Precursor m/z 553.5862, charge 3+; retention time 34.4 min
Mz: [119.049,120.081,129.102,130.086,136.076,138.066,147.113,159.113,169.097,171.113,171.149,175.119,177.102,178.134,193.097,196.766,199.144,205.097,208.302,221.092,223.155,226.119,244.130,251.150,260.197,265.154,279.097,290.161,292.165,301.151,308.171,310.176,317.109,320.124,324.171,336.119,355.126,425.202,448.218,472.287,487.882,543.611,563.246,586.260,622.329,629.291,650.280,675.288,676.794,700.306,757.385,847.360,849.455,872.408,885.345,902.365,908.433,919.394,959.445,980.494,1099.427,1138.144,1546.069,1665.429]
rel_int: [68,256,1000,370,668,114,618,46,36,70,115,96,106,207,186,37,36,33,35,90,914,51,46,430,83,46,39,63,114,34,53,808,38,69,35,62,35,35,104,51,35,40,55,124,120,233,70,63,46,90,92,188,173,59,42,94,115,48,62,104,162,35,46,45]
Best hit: HIGYDNSDKGFDYK
Probability: 99%
Formula: C74H103N19O25
Cleavages seen: 10 of 13
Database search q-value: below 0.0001
Protein's organism: Dicentrarchus labrax
Neutral mass: 1657.737 Da
Peak annotations: imm. F at 120.081 | y(1)-H2O at 129.102 | y(1)-NH3 at 130.086 | imm. Y at 136.076 | y(1) at 147.113 | int IG at 171.113 | int GF-CO at 177.102 | int GY-CO at 193.097 | int GF at 205.097 | int GY at 221.092 | a(2) at 223.155 | int DK at 244.130 | b(2) at 251.150 | int YD at 279.097 | b(3)-H2O at 290.161 | y(2)-H2O at 292.165 | int DKG at 301.151 | b(3) at 308.171 | y(2) at 310.176 | int DNS at 317.109 | int GFD at 320.124 | int GYD at 336.119 | y(3) at 425.202 | int DKGF at 448.218 | b(5) at 586.260 | y(5) at 629.291 | b(12)^2+ at 675.288 | b(6) at 700.306 | y(6) at 757.385 | y(7) at 872.408 | b(8)-NH3 at 885.345 | b(8) at 902.365 | y(8) at 959.445

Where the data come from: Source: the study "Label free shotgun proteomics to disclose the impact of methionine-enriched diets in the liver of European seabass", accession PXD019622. This sample is of Dicentrarchus labrax origin. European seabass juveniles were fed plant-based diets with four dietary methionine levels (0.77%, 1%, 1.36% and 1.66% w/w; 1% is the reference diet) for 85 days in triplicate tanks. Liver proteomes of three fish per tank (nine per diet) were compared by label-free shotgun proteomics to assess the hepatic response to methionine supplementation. Experimental condition: material: liver; time: 85 days of feeding. Proteolytic enzyme: trypsin. These spectra were measured on Q Exactive.